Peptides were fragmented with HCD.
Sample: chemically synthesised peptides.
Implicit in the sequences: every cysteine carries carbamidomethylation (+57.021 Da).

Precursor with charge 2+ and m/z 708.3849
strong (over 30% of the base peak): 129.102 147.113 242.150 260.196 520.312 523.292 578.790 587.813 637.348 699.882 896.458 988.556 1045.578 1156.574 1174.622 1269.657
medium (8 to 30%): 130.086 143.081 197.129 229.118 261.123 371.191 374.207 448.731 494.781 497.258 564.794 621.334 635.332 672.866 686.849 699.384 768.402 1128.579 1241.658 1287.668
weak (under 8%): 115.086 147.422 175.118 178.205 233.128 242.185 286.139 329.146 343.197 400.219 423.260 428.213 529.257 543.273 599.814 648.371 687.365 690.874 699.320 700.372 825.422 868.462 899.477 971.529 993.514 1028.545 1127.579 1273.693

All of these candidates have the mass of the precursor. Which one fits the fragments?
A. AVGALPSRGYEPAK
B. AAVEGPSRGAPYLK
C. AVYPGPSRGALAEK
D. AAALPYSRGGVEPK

B (AAVEGPSRGAPYLK).

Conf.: 99%
Annotated peaks: b(10)+ = 896.458, y(10)++ = 523.292, b(13)+ = 1269.657, b(12)+ = 1156.574, y(1)+ = 147.113, y(4)+ = 520.312, y(12)++ = 637.348, y(11)++ = 587.813, y(10)+ = 1045.578, y(2)+ = 260.196, y(1)-H2O+ = 129.102, y(11)+ = 1174.622, parent-H2O++ M+1 = 699.882, b(3)+ = 242.150, b(12)++ = 578.790, y(9)+ = 988.556, b(11)++ = 497.258, parent-H2O++ = 699.384, y(1)-NH3+ = 130.086, y(13)++ = 672.866, b(13)++ = 635.332, b(4)+ = 371.191, b(10)++ = 448.731, y(9)++ = 494.781, VE internal = 229.118, a(13)+ = 1241.658, b(8)+ = 768.402, PYL internal = 374.207, a(12)+ = 1128.579, b(2)+ = 143.081, PY internal = 261.123, y(2)-H2O+ = 242.185, y(6)+ = 648.371, a(10)+ = 868.462, b(5)+ = 428.213, y(10)-NH3+ = 1028.545, y(12)+ = 1273.693, a(2)+ = 115.086, VEG internal = 286.139, y(3)+ = 423.260, PY-CO internal = 233.128, a(5)+ = 400.219, b(9)+ = 825.422, y(9)-NH3+ = 971.529, a(4)+ = 343.197, b(11)+ = 993.514